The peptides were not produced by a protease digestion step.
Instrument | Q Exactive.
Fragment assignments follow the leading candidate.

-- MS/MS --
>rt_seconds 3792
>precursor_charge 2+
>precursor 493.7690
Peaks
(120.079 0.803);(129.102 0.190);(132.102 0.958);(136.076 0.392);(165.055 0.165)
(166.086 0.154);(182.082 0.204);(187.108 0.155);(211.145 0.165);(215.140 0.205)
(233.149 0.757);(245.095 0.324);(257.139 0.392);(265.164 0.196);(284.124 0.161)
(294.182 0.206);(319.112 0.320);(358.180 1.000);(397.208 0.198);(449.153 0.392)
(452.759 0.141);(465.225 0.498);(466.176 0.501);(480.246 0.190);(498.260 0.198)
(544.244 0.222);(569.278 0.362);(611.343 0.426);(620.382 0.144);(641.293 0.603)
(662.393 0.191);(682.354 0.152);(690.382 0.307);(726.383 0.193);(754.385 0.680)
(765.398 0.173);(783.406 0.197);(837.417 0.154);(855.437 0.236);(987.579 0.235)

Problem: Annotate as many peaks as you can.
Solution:
- b3, 358.180
- y1, 132.102
- y2, 233.149
- b7, 754.385
- b6, 641.293
- y6-18, 611.343
- b2, 245.095
- b7-64, 690.382
- b8, 855.437
- b3-64, 294.182
- y2-18, 215.140
- internal-IPEG, 397.208
- internal-PEGLT, 498.260
- a7, 726.383
- internal-PI, 211.145
- internal-PEG, 284.124
- b8-18, 837.417

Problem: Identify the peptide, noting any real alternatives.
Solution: M(ox)PIPEGLTL
Probability: 99%

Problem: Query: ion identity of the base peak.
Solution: m/z 358.180 is due to b3, that is, the first 3 residues (MPI), charge 1+.

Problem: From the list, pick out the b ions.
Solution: b2, b3, b6, b7 and b8.

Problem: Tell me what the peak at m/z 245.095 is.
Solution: m/z 245.095 is due to b2, that is, the first 2 residues (MP), charge 1+.